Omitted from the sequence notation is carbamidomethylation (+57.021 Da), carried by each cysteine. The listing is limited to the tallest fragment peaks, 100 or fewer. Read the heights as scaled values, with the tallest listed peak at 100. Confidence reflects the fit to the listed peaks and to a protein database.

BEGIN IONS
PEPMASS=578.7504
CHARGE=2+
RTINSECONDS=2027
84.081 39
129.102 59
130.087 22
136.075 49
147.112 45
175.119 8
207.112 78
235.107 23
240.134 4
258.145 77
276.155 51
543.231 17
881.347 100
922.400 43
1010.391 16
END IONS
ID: AYMDREDEK
Assignment confidence: 99%
Calculated monoisotopic mass: 1155.4866 Da
Precursor mass error: -0.3 ppm
Cleavages seen: 4 of 8
Protein match: OmpA family protein (PP_1502, Q88MR7)
Protein positions: 65-73
Species: Pseudomonas putida
Precursor neutral mass: 1155.486 Da
Order not fixed by the main ion series: M3-D7
Interpreted peaks: b7+ = 881.347; a2+ = 207.112; y2-H2O+ = 258.145; y1-H2O+ = 129.102; y2+ = 276.155; immonium Y = 136.075; y1+ = 147.112; y7+ = 922.400; immonium K-NH3 = 84.081; b2+ = 235.107; y1-NH3+ = 130.087; y8++ = 543.231; b8+ = 1010.391

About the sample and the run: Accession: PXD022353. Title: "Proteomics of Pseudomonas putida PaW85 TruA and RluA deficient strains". The analysed material came from Pseudomonas putida KT2440. The sample: strain: PaW85 (KT2440 isogenic); material: whole cells; genotype: rluA deletion; medium: M9 glucose + casamino acids; time: mid-log phase. The peptides result from digestion with trypsin. Which instrument? LTQ Orbitrap XL.